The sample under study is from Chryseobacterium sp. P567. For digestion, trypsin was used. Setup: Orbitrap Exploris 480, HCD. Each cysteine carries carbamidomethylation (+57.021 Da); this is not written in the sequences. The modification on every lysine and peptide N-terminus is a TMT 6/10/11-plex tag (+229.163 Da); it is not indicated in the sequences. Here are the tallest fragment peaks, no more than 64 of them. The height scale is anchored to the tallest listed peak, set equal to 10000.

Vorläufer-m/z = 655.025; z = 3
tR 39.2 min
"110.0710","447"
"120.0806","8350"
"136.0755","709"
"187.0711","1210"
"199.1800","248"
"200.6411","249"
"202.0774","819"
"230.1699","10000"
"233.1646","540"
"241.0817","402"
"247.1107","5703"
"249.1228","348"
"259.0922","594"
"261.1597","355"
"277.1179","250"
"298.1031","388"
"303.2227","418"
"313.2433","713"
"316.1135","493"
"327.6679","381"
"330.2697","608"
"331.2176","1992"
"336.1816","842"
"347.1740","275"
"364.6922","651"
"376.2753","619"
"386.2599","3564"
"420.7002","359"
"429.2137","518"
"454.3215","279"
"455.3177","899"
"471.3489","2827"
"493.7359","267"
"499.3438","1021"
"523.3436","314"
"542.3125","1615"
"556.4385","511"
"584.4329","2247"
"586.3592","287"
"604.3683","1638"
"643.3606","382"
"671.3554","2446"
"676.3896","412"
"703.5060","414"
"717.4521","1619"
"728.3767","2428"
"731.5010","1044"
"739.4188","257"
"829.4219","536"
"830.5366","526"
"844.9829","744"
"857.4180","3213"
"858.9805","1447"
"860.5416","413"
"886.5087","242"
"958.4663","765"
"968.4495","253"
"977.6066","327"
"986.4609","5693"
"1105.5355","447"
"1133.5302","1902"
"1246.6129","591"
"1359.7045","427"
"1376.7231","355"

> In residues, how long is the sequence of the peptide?
Peptide length = 13 residues.

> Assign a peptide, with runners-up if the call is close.
TPNEGEEFLLKPM
Est. probability: 99%

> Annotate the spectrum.
120.08 imm F | 187.07 EG internal | 230.17 whole tag | 233.16 FL-28 internal | 241.08 EE-18 internal | 247.11 y2 | 249.12 EF-28 internal | 259.09 EE internal | 261.16 FL internal | 277.12 EF internal | 298.10 EGE-18 internal | 303.22 a1 | 316.11 EGE internal | 331.22 b1 | 455.32 KP internal | 471.35 LK internal | 542.31 b3 | 584.43 LLK internal | 586.36 y3-18 | 604.37 y3 | 643.36 a4 | 671.36 b4 | 717.45 y4 | 728.38 b5 | 731.50 FLLK internal | 829.42 a6 | 830.54 y5 | 857.42 b6 | 858.98 b11^2+ | 958.47 a7 | 968.45 b7-18 | 977.61 y6 | 986.46 b7 | 1105.54 a8 | 1133.53 b8 | 1246.61 b9 | 1359.70 b10

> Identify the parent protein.
Threonine--tRNA ligase (thrS, A0A1Z3W040, Chryseobacterium indologenes), residues 321 to 333.

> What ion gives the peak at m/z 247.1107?
m/z 247.1107 is identified as y2, representing the last 2 residues (PM), charge 1+.